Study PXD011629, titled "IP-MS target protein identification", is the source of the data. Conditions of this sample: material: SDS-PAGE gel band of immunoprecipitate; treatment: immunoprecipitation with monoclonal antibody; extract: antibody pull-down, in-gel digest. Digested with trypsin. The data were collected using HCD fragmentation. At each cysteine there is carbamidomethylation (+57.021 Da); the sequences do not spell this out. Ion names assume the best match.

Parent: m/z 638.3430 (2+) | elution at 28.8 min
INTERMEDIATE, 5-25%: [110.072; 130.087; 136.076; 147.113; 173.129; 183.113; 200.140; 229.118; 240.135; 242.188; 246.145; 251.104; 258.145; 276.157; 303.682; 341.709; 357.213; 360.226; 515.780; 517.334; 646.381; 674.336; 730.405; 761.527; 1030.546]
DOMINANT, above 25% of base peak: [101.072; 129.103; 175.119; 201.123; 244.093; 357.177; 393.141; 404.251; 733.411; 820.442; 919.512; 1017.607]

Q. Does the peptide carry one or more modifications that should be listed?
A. No, none.

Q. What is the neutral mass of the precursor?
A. 1274.671 Da, from (m/z − 1.00728) × 2.

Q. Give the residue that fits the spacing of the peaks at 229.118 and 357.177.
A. Gap 128.059: glutamine (Q), residue mass 128.059.

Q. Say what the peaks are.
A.
y1 +K: 147.113
y2 +E: 276.157
y3 +K: 404.251
y4 +I: 517.334
y5 +E: 646.381
y6 +S: 733.411
y7 +S: 820.442
y8 +V: 919.512
b2 +LD: 229.118
b3 +Q: 357.177
y1-H2O: 129.103
y1-NH3: 130.087
y2-H2O: 258.145
y9-NH3: 1030.546
y9-NH3++: 515.780
a2: 201.123
IK internal: 242.188
DQ internal: 244.093
immonium Q: 101.072

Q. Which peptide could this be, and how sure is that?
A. LDQVSSEIKEK (confidence 99%)

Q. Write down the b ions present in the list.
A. b2 and b3.

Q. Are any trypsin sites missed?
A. Count: 1. Location: after K9.